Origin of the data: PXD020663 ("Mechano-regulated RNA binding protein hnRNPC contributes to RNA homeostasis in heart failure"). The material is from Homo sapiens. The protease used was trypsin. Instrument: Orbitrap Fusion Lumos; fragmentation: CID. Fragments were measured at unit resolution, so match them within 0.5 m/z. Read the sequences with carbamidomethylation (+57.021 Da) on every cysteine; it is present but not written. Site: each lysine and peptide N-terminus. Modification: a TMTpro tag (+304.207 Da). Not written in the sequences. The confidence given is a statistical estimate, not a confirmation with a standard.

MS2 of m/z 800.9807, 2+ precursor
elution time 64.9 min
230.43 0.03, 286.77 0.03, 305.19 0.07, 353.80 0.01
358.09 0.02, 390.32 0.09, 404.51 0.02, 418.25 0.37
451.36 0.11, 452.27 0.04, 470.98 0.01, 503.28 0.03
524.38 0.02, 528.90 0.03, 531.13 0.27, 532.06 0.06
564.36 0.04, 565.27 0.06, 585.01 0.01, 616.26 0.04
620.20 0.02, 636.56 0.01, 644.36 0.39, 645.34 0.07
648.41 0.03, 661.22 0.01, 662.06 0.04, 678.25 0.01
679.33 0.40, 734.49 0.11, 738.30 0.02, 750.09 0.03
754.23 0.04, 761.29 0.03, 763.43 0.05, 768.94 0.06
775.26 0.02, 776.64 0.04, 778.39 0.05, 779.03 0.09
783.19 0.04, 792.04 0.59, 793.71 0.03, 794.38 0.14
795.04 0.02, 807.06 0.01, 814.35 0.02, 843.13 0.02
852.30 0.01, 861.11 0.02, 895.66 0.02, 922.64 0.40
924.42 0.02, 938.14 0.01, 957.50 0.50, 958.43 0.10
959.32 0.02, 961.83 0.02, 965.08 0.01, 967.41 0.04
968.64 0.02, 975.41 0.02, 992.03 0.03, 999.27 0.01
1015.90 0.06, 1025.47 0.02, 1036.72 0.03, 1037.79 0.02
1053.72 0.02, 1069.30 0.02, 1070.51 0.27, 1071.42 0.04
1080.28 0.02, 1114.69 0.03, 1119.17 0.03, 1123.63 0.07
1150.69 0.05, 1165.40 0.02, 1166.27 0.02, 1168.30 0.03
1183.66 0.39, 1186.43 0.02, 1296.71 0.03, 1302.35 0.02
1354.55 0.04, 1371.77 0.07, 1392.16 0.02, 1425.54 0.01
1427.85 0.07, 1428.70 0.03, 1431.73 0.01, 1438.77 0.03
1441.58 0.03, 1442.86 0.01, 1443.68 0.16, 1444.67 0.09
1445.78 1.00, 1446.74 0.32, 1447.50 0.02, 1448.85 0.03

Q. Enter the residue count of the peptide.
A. Number of residues: 8.

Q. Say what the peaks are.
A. 451.36 [y1 +K], 565.27 [y2 +N], 679.33 [y3 +N], 794.38 [y4 +D], 957.50 [y5 +Y], 1070.51 [y6 +I], 1183.66 [y7 +L], 418.25 [b1 +L], 644.36 [b3 +LI], 922.64 [b5 +YD], 1150.69 [b7 +NN], 390.32 [a1], 503.28 [a2], 792.04 [precursor-H2O(2+)], 452.27 [y1+i], 645.34 [b3+i], 958.43 [y5+i], 1071.42 [y6+i]

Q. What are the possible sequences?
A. LLIYDNNK
Estimated confidence: near certain, 99%

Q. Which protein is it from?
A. Immunoglobulin lambda variable 1-51 (IGLV1-51, P01701), residues 66 to 73.

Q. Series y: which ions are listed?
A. y1, y2, y3, y4, y5, y6 and y7.

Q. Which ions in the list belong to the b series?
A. b1, b3, b5 and b7.

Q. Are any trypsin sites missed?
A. None were missed.